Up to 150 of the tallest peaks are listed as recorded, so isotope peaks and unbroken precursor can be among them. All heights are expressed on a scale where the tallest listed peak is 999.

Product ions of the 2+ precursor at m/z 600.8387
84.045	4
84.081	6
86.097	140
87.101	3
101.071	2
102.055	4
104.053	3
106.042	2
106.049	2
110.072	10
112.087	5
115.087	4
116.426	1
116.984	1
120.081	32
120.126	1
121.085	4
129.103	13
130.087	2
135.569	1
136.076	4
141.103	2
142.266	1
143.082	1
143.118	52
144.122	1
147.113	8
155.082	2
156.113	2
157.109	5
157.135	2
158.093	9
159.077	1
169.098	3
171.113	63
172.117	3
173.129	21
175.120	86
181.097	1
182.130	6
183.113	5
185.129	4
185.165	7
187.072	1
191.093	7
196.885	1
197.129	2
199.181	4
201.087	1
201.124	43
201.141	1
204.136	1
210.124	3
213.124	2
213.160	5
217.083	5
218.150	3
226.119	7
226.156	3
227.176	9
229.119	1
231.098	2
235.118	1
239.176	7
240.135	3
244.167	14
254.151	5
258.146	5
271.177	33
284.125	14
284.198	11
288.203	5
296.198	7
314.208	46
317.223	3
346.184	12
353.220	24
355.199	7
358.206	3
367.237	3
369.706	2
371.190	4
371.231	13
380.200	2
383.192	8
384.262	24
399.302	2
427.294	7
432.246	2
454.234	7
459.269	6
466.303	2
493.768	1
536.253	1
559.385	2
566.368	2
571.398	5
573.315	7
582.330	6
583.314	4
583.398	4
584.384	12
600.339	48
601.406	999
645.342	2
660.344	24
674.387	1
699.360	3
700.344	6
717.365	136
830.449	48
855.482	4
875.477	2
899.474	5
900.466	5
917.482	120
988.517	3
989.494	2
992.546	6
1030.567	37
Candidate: AVISLGSNLGNR, near certain, 99%
Modified residues: none
Calculated monoisotopic mass: 1199.6622 Da
Precursor mass error: +0.5 ppm
Share of listed intensity explained: 40%
Cleavages seen: 9 of 11
Protein match: 2-amino-4-hydroxy-6-hydroxymethyldihydropteridine diphosphokinase (folK, A0ABY3Z321)
Location: 32-43
Organism: Streptomyces rimosus
Precursor neutral mass: 1199.663 Da
Assigned peaks: 86.097 -> L/I immonium, 87.101 -> L/I immonium 13C, 112.087 -> R-NH3 immonium, 143.118 -> a2, 144.122 -> a2 13C, 157.109 -> y1-H2O, 158.093 -> y1-NH3, 171.113 -> b2, 172.117 -> b2 13C, 173.129 -> IS-CO internal, 175.120 -> y1, 183.113 -> IS-H2O internal, 185.165 -> VI-CO internal, 201.124 -> IS internal, 213.160 -> VI internal, 240.135 -> SLG-H2O internal, 258.146 -> SLG internal, 284.198 -> b3, 296.198 -> ISL-H2O internal, 314.208 -> ISL internal, 346.184 -> y3, 353.220 -> b4-H2O, 371.231 -> b4, 459.269 -> y4, 466.303 -> b5-H2O, 573.315 -> y5, 660.344 -> y6, 699.360 -> y7-H2O, 700.344 -> y7-NH3, 717.365 -> y7, 830.449 -> y8, 899.474 -> y9-H2O, 917.482 -> y9, 1030.567 -> y10

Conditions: The sample was sourced from Streptomyces rimosus subsp. rimosus. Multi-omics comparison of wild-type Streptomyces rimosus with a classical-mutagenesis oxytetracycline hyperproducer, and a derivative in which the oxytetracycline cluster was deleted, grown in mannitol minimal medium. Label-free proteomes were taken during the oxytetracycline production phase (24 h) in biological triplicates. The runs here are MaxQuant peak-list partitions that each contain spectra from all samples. The sample: material: cells. The enzyme used for digestion was trypsin. Instrument for these spectra: Q Exactive HF. Charge deconvolution was applied to those fragments whose charge was readable.